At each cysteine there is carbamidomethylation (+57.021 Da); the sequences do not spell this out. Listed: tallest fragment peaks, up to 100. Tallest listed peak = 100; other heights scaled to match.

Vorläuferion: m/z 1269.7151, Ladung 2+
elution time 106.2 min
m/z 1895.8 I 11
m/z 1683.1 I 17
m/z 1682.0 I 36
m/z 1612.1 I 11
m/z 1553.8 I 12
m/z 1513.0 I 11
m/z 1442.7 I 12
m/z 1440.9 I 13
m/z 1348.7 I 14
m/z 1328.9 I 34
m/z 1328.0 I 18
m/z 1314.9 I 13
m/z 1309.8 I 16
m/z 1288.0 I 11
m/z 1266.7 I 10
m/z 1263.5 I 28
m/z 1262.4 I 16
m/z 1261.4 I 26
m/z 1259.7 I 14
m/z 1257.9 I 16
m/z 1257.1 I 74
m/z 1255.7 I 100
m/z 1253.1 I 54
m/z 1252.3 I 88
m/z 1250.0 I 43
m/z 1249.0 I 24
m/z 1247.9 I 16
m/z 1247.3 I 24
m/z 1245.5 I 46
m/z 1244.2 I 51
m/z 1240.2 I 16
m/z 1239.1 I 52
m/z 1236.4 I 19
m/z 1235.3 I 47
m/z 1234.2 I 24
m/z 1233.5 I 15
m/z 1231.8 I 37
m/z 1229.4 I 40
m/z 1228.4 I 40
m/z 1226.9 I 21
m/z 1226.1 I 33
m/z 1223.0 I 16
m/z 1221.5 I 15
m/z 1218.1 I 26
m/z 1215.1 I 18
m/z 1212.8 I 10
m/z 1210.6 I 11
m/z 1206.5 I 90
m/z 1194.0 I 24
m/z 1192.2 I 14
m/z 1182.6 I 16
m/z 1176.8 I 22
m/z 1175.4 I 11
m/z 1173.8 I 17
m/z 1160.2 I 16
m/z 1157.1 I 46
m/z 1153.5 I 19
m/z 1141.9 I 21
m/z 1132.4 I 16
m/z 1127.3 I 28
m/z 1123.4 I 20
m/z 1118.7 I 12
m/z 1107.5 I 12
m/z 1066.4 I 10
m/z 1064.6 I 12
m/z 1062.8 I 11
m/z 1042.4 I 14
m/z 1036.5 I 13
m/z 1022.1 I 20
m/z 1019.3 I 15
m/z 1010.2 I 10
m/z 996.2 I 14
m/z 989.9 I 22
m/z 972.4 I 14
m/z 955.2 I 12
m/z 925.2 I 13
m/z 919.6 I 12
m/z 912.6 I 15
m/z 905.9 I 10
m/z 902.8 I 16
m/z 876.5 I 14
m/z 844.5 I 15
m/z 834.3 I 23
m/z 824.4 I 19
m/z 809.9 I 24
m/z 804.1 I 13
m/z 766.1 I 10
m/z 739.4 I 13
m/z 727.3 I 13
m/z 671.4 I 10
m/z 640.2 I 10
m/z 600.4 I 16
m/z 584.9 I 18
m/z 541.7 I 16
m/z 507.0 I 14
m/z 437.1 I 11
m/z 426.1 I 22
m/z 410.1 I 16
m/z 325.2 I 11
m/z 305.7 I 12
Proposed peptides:
1) TALQDAASVAGLLVTTEALIAERPK (90%)
Modifications: none | Chemical formula: C111H192N30O37 | Share of listed intensity explained: 7% | Bonds covered: 5 of 24 | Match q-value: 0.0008 | Protein: Chaperonin GroEL (groL, A0AAX3WAC8) | Organism: Methylorubrum extorquens | Order not fixed by the main ion series: T1-Q4, D5-V9, A10-G11, L12-V14, T16-K25
Marked peaks: 1062.8 = y21++; 1127.3 = y10; 1228.4 = y11; 1553.8 = y14; 1682.0 = y16; 1683.1 = y16 iso1

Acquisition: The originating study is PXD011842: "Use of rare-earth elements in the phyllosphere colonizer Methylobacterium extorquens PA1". The origin of the sample is Methylorubrum extorquens PA1. Recorded for this sample: strain: PA1; material: bacterial cells; setting: in planta (Arabidopsis thaliana phyllosphere). Proteins were subjected to digestion with trypsin. Fragmentation: HCD; instrument: Orbitrap Fusion. Fragment masses are of low resolution, good to about 0.5 m/z.